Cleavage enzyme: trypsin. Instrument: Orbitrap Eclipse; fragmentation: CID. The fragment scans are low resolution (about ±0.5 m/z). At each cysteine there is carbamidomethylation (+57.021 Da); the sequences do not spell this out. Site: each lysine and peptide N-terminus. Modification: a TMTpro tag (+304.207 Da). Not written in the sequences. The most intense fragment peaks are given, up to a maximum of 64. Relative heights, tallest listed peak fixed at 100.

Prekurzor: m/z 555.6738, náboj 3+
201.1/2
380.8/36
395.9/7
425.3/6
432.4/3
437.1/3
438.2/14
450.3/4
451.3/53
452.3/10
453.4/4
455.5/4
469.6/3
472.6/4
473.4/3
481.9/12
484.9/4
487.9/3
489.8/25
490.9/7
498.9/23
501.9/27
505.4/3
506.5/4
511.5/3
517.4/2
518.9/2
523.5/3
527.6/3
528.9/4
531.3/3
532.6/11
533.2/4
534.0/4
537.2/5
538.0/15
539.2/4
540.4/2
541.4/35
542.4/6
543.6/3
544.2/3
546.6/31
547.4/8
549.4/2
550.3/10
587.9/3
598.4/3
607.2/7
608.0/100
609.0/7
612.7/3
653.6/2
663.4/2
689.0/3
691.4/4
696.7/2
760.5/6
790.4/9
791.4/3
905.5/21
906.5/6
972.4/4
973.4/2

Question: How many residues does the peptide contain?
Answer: The peptide has 10 residues.

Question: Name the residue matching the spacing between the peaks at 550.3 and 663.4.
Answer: The gap comes to 113.1. The residue that fits is leucine or isoleucine (L/I), residue mass 113.1.

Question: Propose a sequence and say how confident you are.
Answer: EGSIVDPLVK (confidence 99%)

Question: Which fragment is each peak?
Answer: 380.8 = y4++; 438.2 = y5++; 451.3 = y1+; 452.3 = y1+ isotope; 487.9 = y6++; 501.9 = b7++; 550.3 = y2+; 587.9 = y8++; 608.0 = b9++; 663.4 = y3+; 691.4 = b4+; 760.5 = y4+; 790.4 = b5+; 791.4 = b5+ isotope; 905.5 = b6+; 906.5 = b6+ isotope

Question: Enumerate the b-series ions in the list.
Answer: b4, b5, b6, b7 and b9.

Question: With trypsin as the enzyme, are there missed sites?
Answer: No missed cleavages.